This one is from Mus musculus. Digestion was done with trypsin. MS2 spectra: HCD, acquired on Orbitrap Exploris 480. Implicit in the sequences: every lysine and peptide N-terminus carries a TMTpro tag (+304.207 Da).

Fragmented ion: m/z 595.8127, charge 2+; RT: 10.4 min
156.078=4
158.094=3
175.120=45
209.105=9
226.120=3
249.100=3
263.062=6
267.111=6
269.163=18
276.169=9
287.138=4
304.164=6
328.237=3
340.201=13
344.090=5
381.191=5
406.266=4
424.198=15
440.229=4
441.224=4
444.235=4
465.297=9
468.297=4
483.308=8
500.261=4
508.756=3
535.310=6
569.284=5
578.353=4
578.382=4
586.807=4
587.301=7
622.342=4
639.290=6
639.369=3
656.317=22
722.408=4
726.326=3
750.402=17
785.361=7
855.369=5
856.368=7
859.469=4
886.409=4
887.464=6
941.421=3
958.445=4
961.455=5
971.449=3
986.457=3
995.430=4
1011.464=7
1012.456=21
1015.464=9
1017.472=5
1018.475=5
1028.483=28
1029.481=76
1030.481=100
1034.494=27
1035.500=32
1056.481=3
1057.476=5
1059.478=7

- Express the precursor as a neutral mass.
  The calculation (m/z − 1.00728) × 2 returns 1189.611 Da.

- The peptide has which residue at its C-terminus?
  Arginine, written R.

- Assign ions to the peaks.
  m/z 175.120: y1
m/z 656.317: y5
m/z 750.402: b4
m/z 424.198: y3-NH3
m/z 587.301: parent-NH3++
m/z 785.361: y6
m/z 304.164: y2
m/z 535.310: b2
m/z 639.290: y5-NH3
m/z 887.464: b5
m/z 569.284: y4
m/z 722.408: a4
m/z 406.266: b1
m/z 859.469: a5
m/z 622.342: b3
m/z 441.224: y3
m/z 444.235: b5++
m/z 287.138: y2-NH3
m/z 586.807: parent-H2O++
m/z 158.094: y1-NH3
m/z 508.756: b6++

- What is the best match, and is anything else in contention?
  TESQHER
Assignment confidence: firm
Not ruled out: none found

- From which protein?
  Isoform 2 of Serine/threonine-protein kinase TAO2 (Taok2, Q6ZQ29-2), residues 858 to 864; the same sequence is also encoded elsewhere (other genes: 1).

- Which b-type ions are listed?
  b1, b2, b3, b4, b5 and b6.

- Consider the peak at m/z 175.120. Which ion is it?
  m/z: 175.120 | Ion: y1 | Description: the last residue (R), charge 1+